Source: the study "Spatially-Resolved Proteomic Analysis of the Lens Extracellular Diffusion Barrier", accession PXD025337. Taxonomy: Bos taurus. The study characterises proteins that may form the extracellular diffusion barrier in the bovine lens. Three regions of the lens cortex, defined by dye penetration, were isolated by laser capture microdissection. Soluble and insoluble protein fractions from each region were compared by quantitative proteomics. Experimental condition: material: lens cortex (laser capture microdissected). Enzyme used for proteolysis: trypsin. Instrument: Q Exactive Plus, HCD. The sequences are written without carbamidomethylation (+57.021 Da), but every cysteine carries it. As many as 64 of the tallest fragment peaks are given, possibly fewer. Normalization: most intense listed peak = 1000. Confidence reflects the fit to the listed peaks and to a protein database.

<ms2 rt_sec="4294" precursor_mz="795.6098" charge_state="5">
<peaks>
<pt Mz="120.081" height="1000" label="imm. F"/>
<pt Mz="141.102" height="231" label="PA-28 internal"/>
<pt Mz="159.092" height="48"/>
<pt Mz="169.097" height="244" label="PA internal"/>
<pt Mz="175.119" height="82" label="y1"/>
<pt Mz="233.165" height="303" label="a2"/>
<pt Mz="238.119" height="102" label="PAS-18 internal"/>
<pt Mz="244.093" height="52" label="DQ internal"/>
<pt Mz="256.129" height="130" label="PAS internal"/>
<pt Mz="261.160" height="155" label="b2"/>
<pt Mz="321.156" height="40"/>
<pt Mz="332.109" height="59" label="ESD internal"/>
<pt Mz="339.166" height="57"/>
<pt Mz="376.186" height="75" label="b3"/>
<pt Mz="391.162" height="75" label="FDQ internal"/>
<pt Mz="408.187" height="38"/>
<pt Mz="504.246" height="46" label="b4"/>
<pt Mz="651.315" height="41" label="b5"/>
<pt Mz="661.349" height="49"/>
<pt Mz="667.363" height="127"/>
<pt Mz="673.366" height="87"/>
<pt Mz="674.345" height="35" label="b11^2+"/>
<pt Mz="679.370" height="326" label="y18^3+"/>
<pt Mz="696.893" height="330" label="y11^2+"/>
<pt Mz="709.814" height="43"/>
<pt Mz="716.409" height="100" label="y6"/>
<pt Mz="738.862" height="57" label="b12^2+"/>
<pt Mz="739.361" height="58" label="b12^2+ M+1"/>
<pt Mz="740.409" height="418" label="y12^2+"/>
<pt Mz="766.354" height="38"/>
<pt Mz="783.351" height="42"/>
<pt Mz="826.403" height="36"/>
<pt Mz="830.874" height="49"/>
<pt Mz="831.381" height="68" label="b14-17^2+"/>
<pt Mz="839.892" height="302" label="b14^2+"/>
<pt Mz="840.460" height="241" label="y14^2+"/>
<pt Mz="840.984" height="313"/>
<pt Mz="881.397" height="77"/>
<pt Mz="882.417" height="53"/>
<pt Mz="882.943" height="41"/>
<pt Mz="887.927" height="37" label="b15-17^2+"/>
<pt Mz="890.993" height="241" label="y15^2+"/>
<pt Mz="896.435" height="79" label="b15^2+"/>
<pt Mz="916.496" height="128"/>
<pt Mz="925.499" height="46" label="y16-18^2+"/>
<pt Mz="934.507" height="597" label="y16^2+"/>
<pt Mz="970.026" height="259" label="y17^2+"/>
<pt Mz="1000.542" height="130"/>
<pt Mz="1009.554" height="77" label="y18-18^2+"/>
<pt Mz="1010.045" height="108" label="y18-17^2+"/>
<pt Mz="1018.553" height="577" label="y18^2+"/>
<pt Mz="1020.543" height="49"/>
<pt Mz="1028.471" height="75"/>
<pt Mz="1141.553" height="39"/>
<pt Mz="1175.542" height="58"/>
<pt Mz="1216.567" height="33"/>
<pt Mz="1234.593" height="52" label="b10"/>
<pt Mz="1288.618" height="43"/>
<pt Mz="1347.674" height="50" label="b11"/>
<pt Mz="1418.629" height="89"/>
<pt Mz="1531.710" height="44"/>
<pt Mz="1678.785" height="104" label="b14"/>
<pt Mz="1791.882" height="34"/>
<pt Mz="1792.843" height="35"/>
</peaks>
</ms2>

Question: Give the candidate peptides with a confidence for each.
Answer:
1. LFDQFFGEHLLESDLFPASTSLSPFYLRPPSFLR	99%

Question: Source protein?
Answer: Alpha-crystallin B chain (CRYAB, P02510), residues 23 to 56.

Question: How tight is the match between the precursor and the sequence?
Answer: Compared with the calculated m/z (795.6091), the error amounts to +0.9 ppm.

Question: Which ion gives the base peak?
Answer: The signal at m/z 120.081 is annotated imm. F: the immonium ion of phenylalanine.

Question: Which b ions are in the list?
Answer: b2, b3, b4, b5, b10, b11, b12, b14 and b15.